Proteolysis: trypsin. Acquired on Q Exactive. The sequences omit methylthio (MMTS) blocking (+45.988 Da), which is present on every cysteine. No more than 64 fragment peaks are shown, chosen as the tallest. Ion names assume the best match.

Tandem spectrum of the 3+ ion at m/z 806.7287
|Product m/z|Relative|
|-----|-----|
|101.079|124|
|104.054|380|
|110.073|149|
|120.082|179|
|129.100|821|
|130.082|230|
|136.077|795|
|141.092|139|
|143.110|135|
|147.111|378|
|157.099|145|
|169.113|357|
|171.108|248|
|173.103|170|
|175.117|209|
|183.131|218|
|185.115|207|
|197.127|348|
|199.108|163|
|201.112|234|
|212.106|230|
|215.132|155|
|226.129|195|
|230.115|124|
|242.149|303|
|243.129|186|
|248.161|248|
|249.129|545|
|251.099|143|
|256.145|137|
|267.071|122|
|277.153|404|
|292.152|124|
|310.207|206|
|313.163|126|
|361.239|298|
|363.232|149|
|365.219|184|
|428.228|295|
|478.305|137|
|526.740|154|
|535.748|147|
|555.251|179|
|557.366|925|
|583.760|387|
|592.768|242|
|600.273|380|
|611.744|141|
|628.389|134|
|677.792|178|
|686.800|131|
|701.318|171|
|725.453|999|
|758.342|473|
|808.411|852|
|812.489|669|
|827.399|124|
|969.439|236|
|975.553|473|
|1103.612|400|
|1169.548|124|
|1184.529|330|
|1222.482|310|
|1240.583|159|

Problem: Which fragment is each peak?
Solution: y1 147.11, y2 248.16, y5 557.37, y7 725.45, y7^2 363.23, y8 812.49, y9 975.55, y11 1103.61, b4 428.23, b5^2 243.13, b6 600.27, b7 701.32, b8 758.34, b10 969.44, b11^2 535.75, b13 1184.53, b13^2 592.77, b15^2 686.80, b11-18^2 526.74, b12-18^2 555.25, b13-18^2 583.76, b15-18^2 677.79, int(VG) 157.10, int(PV) 197.13, int(PAPV) 365.22, int(PAPVL) 478.31, M immonium 104.05, Y immonium 136.08

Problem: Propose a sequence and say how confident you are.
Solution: RVGDGDTGPNTGGMGAYSPAPVLTK
Confidence in the match: 99%
Other possibilities: none